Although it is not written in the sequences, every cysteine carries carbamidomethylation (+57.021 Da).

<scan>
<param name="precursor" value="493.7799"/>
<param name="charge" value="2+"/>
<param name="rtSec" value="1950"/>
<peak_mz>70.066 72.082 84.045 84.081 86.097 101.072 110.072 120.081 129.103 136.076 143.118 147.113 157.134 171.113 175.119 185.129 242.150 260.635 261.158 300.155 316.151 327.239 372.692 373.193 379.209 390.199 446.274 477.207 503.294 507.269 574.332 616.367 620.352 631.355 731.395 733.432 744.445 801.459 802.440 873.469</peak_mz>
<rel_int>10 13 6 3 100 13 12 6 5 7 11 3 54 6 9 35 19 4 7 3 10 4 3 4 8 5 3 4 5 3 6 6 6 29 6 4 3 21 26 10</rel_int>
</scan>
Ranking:
- LAADILEGGK - 99%
Calculated mass: 985.5444 Da | Precursor mass error: +0.8 ppm | Explained intensity: 55% | Backbone bonds with an ion: 7 of 9 | Source protein: DNA repair protein (GPY51_16785, A0A6L9JUY1) | Location: 863-872 | Measured neutral mass: 985.545 Da | Stretches of unproven order: none
Assignments: 84.045: immonium E-H2O, 84.081: immonium K-NH3, 86.097: immonium L/I, 129.103: y1-H2O, 147.113: y1, 157.134: a2, 185.129: b2, 261.158: y3, 300.155: internal ADI, 390.199: y4, 616.367: y6, 731.395: y7, 802.440: y8, 873.469: y9

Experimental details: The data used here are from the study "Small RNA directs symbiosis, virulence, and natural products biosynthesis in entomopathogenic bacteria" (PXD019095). The sample comes from Photorhabdus laumondii. The study examines how the Hfq-dependent small RNA ArcZ controls specialized metabolite production in entomopathogenic bacteria by base-pairing with the mRNA of the repressor HexA. Label-free proteomics of bacterial cell pellets was used alongside transcriptomics to describe the regulon. Protease for the digest: trypsin. These spectra were measured on Q Exactive.